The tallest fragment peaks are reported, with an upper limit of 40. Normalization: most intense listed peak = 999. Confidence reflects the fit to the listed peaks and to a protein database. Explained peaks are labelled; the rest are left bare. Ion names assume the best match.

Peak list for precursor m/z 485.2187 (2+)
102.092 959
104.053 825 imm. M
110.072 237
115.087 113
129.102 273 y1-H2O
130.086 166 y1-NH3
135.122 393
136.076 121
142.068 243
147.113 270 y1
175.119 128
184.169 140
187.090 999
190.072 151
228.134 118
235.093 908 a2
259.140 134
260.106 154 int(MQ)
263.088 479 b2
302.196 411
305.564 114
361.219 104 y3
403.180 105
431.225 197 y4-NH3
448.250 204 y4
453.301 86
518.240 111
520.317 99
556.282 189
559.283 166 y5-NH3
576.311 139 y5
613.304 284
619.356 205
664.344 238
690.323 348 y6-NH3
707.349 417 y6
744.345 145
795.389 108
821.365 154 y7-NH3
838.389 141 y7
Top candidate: MMMQSGR[+0.9840]K
How sure: 85%
Chemical formula: C37H68N12O12S3; Precursor mass error: -1.4 ppm; Cleavages seen: 6 of 7; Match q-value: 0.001; Measured neutral mass: 968.423 Da; Residues whose order the peaks leave open: G6-R7

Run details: The analysed material came from Mus musculus. Experimental condition: treatment: pulsed SILAC heavy lysine diet. Digestion of the proteins employed trypsin. Precursors were fragmented using HCD.